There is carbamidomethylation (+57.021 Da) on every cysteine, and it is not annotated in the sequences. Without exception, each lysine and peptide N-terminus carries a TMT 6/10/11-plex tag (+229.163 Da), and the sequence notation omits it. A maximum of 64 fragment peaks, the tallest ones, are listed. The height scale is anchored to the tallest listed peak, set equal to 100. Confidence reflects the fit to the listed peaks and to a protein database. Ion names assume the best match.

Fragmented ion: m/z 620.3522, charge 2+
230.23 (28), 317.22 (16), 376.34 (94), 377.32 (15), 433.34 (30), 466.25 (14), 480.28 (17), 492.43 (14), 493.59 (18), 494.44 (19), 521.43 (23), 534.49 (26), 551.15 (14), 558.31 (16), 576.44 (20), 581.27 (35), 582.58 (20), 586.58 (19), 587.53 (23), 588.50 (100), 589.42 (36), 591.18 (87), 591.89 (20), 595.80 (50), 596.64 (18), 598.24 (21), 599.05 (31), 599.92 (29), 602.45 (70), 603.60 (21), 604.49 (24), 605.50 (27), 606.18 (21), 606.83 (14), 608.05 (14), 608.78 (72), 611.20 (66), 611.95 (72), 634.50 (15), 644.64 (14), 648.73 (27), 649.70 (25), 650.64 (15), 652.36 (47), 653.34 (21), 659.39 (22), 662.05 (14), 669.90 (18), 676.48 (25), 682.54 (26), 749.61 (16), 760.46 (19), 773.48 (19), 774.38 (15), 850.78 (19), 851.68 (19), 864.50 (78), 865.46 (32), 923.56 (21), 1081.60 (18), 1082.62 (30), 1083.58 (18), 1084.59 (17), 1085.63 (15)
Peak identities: y(1) +K = 376.34, y(3) +PD = 588.50, y(4) +A = 659.39, y(5) +T = 760.46, y(6) +Y = 923.56, b(1) +S = 317.22, b(2) +Y = 480.28, b(3) +T = 581.27, b(4) +A = 652.36, b(6) +PD = 864.50, p-H2O^2 = 611.20, y(1) isotope = 377.32, y(3) isotope = 589.42, b(4) isotope = 653.34, b(6) isotope = 865.46
Proposed sequence: SYTAPDK - near certain
Modifications: only the fixed ones
Formula: C50[13C]8H92N10[15N]2O17
Matched intensity: 33%
Protein match: Microtubule cross-linking factor 2 (MTCL2, O94964)
Protein positions: 1241-1247
Organism: Homo sapiens
Order not fixed by the main ion series: P5-D6

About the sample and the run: Source species: Homo sapiens. Digestion enzyme: trypsin. Instrument: Orbitrap Fusion; fragmentation: CID. The fragment scans are low resolution (about ±0.5 m/z).